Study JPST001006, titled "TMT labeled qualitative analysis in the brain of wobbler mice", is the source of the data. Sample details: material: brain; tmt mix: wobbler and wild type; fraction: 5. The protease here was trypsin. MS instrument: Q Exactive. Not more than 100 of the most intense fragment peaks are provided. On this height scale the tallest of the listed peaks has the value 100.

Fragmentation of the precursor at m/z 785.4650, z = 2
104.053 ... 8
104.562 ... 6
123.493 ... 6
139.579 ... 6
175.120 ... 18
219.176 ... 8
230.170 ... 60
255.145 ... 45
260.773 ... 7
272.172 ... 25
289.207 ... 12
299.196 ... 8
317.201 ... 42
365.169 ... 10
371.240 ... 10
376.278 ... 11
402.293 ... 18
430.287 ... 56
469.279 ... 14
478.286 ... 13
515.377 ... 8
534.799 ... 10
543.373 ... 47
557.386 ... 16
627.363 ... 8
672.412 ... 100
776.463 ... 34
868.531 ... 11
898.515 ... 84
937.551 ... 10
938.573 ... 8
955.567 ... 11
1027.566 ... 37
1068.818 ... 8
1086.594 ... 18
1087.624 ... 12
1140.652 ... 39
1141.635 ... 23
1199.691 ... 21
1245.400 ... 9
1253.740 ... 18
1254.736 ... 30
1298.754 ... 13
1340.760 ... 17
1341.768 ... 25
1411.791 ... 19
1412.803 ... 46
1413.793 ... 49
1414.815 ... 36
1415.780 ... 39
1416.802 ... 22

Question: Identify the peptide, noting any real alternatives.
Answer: {"[TMT6plex]-SLIEPVSMIVPR": "confident, 99%"}

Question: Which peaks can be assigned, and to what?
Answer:
- 672.412: b(4)
- 898.515: y(8)
- 230.170: intact tag
- 430.287: b(2)
- 543.373: b(3)
- 255.145: y(2)-17
- 317.201: b(1)
- 1140.652: y(10)
- 1027.566: y(9)
- 776.463: parent-18^2
- 272.172: y(2)
- 1199.691: b(9)
- 1086.594: b(8)
- 402.293: a(2)
- 1253.740: y(11)
- 175.120: y(1)
- 1298.754: b(10)
- 289.207: a(1)
- 955.567: b(7)
- 868.531: b(6)
- 937.551: b(7)-18
- 371.240: y(3)
- 104.053: imm M
- 627.363: y(11)^2
- 515.377: a(3)